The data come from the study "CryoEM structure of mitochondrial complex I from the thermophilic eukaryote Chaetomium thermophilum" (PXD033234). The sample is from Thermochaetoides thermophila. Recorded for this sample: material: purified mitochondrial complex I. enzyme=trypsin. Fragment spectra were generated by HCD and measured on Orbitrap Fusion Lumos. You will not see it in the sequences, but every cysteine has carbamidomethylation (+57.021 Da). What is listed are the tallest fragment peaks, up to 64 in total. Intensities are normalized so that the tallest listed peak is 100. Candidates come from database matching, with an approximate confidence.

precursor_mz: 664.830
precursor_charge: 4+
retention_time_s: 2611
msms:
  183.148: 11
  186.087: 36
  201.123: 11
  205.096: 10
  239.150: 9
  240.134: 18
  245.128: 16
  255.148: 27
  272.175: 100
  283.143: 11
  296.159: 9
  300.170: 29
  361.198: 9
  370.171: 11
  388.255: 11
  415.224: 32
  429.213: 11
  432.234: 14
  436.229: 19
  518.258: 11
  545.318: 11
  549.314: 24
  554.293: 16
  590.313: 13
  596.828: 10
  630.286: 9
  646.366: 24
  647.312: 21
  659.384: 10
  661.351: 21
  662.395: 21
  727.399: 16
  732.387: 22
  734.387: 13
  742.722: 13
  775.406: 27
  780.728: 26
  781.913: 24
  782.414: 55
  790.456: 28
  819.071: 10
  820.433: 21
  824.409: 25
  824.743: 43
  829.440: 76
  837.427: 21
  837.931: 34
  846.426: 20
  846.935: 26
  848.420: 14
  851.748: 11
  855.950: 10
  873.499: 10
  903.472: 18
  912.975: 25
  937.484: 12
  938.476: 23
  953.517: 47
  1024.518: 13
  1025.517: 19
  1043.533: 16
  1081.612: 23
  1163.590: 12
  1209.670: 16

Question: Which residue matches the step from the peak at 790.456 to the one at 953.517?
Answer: gap=163.061; residue=tyrosine (Y); residue mass=163.063

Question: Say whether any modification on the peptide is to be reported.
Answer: No modification to report.

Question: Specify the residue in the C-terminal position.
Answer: The residue is arginine (R).

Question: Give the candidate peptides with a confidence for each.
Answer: NAMDNASKNAGEMIQKYQILFNR
Confidence in the match: 0.99

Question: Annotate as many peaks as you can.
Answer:
mz,ion
436.229,y3
549.314,y4
662.395,y5
790.456,y6
953.517,y7
1081.612,y8
1209.670,y9
727.399,y11^2
820.433,y13^2
855.950,y14^2
912.975,y15^2
780.728,y20^3
824.409,y21^3
186.087,b2
596.828,y9-NH3^2
824.743,y21^3 isotope

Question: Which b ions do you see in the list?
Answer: b2.

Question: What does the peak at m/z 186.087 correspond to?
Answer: The peak at m/z 186.087 is b2: the first 2 residues (NA), charge 1+.

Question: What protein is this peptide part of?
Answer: ATP synthase subunit gamma (CTHT_0057740, G0SCM3, Chaetomium thermophilum), residues 253 to 275.

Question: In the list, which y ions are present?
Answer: y3, y4, y5, y6, y7, y8, y9, y11, y13, y14, y15, y20 and y21.